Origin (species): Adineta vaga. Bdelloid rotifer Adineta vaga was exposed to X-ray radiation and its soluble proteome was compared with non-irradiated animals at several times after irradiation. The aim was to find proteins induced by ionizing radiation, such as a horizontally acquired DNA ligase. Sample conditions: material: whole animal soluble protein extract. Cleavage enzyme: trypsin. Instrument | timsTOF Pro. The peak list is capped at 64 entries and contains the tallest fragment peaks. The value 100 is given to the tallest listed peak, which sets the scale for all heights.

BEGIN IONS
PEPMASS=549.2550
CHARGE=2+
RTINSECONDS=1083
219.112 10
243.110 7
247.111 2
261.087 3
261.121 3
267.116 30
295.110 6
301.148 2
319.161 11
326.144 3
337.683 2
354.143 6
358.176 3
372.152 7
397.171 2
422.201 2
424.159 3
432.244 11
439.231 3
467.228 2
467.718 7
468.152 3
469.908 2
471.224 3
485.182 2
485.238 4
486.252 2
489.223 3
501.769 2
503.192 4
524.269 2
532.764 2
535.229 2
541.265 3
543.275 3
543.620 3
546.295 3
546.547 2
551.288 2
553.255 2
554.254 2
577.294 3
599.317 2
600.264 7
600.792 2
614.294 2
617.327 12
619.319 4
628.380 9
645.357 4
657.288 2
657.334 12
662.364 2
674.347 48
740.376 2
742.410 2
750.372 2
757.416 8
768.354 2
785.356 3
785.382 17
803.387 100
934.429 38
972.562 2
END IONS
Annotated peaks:
- y8, 803.387
- y7, 674.347
- y9, 934.429
- a2, 267.116
- y8-18, 785.382
- y6, 617.327
- y4, 432.244
- y3, 319.161
- internal EGGQ, 372.152
- y9^2+, 467.718
- internal GGQ, 243.110
- b2, 295.110
- y5-17, 543.275
- y3-18, 301.148
- y6-18, 599.317
Proposed peptides: {"YMEGGQIDGK": "firm"}
Modifications: none; Theoretical neutral mass: 1096.4859 Da; Precursor error: +8.7 ppm; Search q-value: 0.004; Observed mass: 1096.495 Da